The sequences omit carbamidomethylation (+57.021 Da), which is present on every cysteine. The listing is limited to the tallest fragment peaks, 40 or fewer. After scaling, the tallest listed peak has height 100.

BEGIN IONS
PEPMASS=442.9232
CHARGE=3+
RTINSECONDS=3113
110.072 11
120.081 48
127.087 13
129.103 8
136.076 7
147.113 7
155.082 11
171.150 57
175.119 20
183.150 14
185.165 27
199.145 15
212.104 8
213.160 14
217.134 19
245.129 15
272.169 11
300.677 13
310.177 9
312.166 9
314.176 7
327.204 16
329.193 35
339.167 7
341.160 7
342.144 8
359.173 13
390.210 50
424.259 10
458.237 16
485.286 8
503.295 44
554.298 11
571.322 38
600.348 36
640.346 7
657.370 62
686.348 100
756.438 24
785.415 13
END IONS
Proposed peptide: LVNPFVGPLTNR
Est. probability: 99%
Modifications: none; Theoretical neutral mass: 1325.7456 Da; Precursor error: +1.7 ppm; Intensity explained: 61%; Protein match: Chromaffin granule amine transporter (SLC18A1, P54219); Species: Homo sapiens; Measured neutral mass: 1325.748 Da; Order not fixed by the main ion series: L1-V2, T10-N11
Peaks accounted for:
* 657.37 = y6
* 390.21 = y3
* 120.08 = immonium F
* 503.30 = y4
* 571.32 = b5
* 600.35 = y5
* 185.17 = a2
* 756.44 = y7
* 175.12 = y1
* 217.13 = PF-CO internal
* 327.20 = b3
* 245.13 = PF internal
* 213.16 = b2
* 300.68 = y5^2
* 127.09 = GP-CO internal
* 359.17 = NPF internal
* 155.08 = GP internal
* 554.30 = b5-NH3
* 424.26 = b4
* 310.18 = b3-NH3
* 212.10 = NP internal
* 485.29 = y4-H2O
* 640.35 = y6-NH3

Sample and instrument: Species: Homo sapiens. The peptide ions were fragmented by HCD.